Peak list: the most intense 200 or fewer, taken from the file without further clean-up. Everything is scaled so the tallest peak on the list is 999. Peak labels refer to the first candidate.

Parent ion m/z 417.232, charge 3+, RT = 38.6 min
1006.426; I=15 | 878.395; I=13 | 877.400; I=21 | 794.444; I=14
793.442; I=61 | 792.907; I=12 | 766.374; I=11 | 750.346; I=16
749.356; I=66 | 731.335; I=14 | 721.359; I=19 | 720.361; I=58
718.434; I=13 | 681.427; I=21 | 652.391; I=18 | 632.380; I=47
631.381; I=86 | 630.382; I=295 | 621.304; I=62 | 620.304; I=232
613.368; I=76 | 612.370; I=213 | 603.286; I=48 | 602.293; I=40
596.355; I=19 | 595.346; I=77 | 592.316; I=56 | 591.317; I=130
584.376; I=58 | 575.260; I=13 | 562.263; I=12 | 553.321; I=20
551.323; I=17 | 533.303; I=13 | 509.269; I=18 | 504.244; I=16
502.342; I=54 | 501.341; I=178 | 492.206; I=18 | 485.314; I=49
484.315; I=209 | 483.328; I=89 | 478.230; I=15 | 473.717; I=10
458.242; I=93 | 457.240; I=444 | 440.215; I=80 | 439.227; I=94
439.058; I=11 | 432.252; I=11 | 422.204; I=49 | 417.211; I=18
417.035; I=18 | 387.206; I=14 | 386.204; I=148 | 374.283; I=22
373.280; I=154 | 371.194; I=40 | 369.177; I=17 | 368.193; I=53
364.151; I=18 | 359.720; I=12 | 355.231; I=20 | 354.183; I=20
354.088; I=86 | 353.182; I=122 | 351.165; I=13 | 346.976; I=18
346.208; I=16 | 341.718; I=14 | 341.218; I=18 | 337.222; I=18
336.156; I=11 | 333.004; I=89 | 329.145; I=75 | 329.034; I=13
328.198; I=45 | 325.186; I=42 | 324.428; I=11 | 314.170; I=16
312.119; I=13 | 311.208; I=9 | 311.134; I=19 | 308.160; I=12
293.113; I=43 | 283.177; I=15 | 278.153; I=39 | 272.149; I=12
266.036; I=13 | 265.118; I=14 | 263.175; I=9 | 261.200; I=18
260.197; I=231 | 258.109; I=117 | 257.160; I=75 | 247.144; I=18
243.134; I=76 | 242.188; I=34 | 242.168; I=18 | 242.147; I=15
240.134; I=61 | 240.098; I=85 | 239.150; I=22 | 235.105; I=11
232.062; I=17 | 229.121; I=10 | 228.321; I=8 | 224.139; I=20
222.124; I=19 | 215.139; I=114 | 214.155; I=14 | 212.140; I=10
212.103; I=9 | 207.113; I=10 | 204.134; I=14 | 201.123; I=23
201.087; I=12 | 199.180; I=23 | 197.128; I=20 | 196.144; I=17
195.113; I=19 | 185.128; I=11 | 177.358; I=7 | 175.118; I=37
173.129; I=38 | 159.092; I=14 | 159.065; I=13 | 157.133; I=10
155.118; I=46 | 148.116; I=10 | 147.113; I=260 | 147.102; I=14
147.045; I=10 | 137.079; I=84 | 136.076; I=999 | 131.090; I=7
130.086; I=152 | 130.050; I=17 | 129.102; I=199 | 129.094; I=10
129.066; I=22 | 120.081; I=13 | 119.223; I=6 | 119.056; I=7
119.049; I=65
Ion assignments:
y(1) +K	147.113
y(2) +L	260.197
y(3) +L	373.280
y(4) +Q	501.341
y(5) +E	630.382
y(6) +Y	793.442
b(2) +KQ	257.160
b(3) +E	386.204
b(4) +A	457.240
b(4)^2+	229.121
b(5) +Y	620.304
b(7) +EQ	877.400
y(1)-18	129.102
y(1)-17	130.086
y(2)-18	242.188
y(4)-18	483.328
y(4)-17	484.315
y(5)-18	612.370
b(2)-18	239.150
b(2)-17	240.134
b(2)-18^2+	120.081
b(3)-18	368.193
b(3)-17	369.177
b(4)-18	439.227
b(4)-17	440.215
b(5)-18	602.293
b(6)-18	731.335
internal-EA	201.087
internal-AY-28	207.113
internal-QL-28	214.155
internal-AY	235.105
internal-QE-18	240.098
internal-QL	242.147
internal-QE	258.109
internal-YE-28	265.118
internal-YE	293.113
internal-QEA-18	311.134
internal-QEA	329.145
internal-EQL-18	353.182
internal-QLL	355.231
internal-EAY	364.151
internal-EQL	371.194
internal-QEAY	492.206
Y immonium	136.076
y(1)-17 13C	131.090
Y immonium 13C	137.079
y(1) 13C	148.116
y(2) 13C	261.200
internal-EQL-18 13C	354.183
y(3) 13C	374.283
b(3) 13C	387.206
b(4) 13C	458.242
y(4) 13C	502.342
y(5)-18 13C	613.368
b(5) 13C	621.304
y(5) 13C	631.381
y(5) 13C2	632.380
y(6) 13C	794.444
Possible sequences:
- KQEAYEQLLK, 99%
Molecular formula: C56H92N14O18 | Intensity explained: 72% | Backbone bonds with an ion: 8 of 9 | Taxon: Homo sapiens | Neutral mass: 1248.674 Da | Order not fixed by the main ion series: K1-Q2

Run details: The biological material was derived from Homo sapiens. Proteolytic enzyme: trypsin. Fragmentation | HCD.